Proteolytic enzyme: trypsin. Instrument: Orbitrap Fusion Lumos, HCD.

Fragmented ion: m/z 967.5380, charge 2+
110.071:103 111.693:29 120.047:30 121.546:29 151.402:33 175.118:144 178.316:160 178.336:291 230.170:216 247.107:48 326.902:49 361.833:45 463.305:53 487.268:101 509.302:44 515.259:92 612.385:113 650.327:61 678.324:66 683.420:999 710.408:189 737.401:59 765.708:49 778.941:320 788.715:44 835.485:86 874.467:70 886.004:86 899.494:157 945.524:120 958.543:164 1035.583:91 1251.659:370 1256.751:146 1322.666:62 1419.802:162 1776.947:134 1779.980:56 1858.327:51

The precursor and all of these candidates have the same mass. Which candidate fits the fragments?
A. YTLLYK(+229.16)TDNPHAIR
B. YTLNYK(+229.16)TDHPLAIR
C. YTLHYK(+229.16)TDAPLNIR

Answer C: YTLHYK(+229.16)TDAPLNIR. For the b and y ions, the match counts are 4 for A, 4 for B and 14 for C.

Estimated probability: 99%
Peak identities: 110.071 = imm H, 175.118 = y1, 230.170 = whole tag, 247.107 = b2-H2O, 487.268 = a4, 515.259 = b4, 612.385 = y5, 650.327 = a5, 678.324 = b5, 683.420 = y6, 710.408 = y10^2, 737.401 = int YK(+229.16)TD, 778.941 = y11^2, 835.485 = y12^2, 886.004 = y13^2, 899.494 = y8, 958.543 = parent-H2O^2, 1035.583 = b6, 1251.659 = b8, 1256.751 = y9, 1419.802 = y10